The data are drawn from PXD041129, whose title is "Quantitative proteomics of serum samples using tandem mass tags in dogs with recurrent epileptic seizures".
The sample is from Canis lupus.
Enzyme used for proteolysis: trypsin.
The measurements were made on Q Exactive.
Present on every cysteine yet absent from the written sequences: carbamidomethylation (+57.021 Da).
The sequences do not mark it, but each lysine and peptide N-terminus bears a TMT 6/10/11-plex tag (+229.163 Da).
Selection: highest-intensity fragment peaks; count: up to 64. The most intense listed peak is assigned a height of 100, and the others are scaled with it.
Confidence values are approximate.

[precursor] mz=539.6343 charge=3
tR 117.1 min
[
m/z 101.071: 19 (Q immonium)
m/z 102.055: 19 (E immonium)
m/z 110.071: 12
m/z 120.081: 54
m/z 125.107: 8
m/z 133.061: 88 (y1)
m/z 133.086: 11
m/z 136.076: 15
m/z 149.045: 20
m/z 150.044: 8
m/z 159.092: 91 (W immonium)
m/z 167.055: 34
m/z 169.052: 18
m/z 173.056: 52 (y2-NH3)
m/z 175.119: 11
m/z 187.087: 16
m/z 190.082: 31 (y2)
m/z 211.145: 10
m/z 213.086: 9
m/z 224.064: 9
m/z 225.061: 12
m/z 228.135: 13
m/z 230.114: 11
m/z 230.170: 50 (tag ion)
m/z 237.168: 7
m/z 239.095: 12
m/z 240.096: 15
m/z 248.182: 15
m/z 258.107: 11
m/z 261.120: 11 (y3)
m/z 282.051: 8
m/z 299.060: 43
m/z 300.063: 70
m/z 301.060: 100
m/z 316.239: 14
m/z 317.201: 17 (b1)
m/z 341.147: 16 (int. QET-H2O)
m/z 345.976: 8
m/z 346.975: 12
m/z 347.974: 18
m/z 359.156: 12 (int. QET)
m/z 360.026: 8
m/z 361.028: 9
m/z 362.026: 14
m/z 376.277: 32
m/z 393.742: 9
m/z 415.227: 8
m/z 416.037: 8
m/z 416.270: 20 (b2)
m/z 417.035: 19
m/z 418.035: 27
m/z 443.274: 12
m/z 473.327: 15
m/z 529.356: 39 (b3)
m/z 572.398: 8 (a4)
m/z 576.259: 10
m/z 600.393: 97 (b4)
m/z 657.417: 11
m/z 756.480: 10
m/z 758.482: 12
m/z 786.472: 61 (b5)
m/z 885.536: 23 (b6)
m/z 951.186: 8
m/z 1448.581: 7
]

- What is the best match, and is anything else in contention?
  SVLAWVQETIAGN, probability 0.99

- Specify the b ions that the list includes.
  b1, b2, b3, b4, b5 and b6.

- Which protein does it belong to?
  Haptoglobin (HP, P19006), residues 317 to 329 (not unique: other genes encoding it, 2).